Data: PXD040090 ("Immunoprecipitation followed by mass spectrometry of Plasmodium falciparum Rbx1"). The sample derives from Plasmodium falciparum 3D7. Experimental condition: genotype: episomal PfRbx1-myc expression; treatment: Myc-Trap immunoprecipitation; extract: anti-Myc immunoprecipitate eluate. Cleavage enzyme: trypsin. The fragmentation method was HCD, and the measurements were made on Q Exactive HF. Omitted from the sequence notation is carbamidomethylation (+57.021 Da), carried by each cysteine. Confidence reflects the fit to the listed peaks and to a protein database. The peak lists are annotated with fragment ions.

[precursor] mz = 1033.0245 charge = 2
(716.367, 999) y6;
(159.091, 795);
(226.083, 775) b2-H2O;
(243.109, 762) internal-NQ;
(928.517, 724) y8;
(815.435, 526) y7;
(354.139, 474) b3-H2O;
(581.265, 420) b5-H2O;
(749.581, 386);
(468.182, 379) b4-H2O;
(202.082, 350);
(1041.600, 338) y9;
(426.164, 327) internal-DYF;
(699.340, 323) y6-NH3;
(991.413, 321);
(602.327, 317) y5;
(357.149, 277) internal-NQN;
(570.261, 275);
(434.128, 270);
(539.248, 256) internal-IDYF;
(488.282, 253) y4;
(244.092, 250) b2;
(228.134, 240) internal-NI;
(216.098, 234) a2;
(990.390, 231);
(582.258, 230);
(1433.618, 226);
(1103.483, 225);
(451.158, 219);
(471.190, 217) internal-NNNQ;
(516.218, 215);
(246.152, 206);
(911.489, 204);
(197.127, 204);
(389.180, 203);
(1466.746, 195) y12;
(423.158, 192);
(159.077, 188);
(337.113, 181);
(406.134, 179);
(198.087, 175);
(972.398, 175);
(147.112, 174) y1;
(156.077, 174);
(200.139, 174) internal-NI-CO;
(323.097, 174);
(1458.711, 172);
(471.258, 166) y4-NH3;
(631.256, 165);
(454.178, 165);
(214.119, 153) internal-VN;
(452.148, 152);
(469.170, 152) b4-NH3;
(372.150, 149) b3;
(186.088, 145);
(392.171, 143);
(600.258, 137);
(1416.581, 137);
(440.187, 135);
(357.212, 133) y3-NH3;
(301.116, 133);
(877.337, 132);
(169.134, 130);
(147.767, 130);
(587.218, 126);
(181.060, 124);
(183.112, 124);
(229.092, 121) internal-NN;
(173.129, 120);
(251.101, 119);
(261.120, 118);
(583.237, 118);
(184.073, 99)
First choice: ENQNIDYFILVNNNQVK
Chance of being right: 0.99
Modifications: none
Error: +3.3 ppm
Explained intensity: 52%
Bond coverage: 10 of 16
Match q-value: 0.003
Organism: Plasmodium falciparum
Observed mass: 2064.034 Da
Order not shown by the fragments: E1-N2, N4-I5, D6-F8, N14-V16